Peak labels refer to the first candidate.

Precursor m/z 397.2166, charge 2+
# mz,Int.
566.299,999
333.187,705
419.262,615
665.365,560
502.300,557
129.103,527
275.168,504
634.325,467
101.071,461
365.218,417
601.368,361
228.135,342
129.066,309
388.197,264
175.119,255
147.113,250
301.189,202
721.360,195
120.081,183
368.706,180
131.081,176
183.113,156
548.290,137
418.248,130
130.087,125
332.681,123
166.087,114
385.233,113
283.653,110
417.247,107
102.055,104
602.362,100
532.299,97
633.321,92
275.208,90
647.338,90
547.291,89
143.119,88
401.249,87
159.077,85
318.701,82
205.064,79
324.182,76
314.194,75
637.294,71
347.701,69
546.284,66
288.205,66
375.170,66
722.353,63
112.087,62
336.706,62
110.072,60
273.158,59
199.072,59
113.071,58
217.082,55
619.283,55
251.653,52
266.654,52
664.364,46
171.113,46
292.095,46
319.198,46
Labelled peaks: 101.071 a2, 129.066 b2, 129.103 y1-H2O, 130.087 y1-NH3, 143.119 int. AV-CO, 147.113 y1, 171.113 int. AV, 205.064 int. M[Oxidation]G, 228.135 b3, 251.653 y5-CH4SO++, 273.158 int. GSK, 275.208 y2, 283.653 y5++, 292.095 int. M[Oxidation]GS, 301.189 y6-CH4SO++, 324.182 y6-H2O++, 333.187 y6++, 336.706 y7-CH4SO++, 365.218 parent-CH4SO++, 368.706 y7++, 375.170 b4, 401.249 y4-H2O, 419.262 y4, 502.300 y5-CH4SO, 548.290 y5-H2O, 566.299 y5, 601.368 y6-CH4SO, 665.365 y6
Suggested sequence: GAVM[Oxidation]GSKK
Assignment confidence: firm
PTMs: oxidation on M4
Elemental formula: C32H60N10O11S
Calculated monoisotopic mass: 792.4164 Da
Explained intensity: 63%
Backbone bonds with an ion: 6 of 7
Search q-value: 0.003
Measured neutral mass: 792.419 Da
Specificity: one end was not made by the enzyme
Residues the ladder does not order: G5-S6

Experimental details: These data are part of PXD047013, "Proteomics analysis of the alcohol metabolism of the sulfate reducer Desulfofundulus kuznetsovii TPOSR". Sample source (organism): Desulfofundulus sp. TPOSR. The sample: strain: TPOSR (DSM 110707); genome: GCF_011393055.1; material: cells; treatment: lactate (20 mM) as electron donor; time: mid-exponential phase. Protease for the digest: trypsin. Which instrument and fragmentation? Orbitrap Exploris 480 and HCD.